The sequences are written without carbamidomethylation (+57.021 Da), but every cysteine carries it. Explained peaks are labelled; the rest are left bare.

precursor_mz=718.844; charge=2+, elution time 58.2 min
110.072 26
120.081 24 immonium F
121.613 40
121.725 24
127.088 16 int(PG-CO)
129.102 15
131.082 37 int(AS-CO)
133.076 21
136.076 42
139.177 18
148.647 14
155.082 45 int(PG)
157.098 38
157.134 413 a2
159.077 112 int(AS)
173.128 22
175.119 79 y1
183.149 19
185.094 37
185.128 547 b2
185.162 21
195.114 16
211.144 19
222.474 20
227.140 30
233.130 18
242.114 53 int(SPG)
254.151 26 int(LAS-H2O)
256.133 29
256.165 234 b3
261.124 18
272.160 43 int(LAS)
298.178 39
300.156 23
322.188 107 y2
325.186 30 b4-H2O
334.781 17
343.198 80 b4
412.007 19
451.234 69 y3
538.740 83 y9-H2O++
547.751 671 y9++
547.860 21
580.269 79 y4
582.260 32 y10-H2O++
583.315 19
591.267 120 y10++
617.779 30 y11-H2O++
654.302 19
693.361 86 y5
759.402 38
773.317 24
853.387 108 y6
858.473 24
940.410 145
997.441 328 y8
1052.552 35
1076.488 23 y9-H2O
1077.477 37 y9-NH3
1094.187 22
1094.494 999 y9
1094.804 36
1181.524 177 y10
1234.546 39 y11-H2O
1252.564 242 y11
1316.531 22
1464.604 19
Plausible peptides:
1. ALASPGSCLEEFR [0.99]
Mods: only the fixed ones; Theoretical neutral mass: 1435.6766 Da; Explained intensity: 83%; Cleavages seen: 10 of 12; Order not fixed by the main ion series: A1-L2, G6-S7

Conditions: Sample source (organism): Homo sapiens. Proteins were cut into peptides with trypsin. Precursors were fragmented using HCD; instrument: Orbitrap Exploris 480.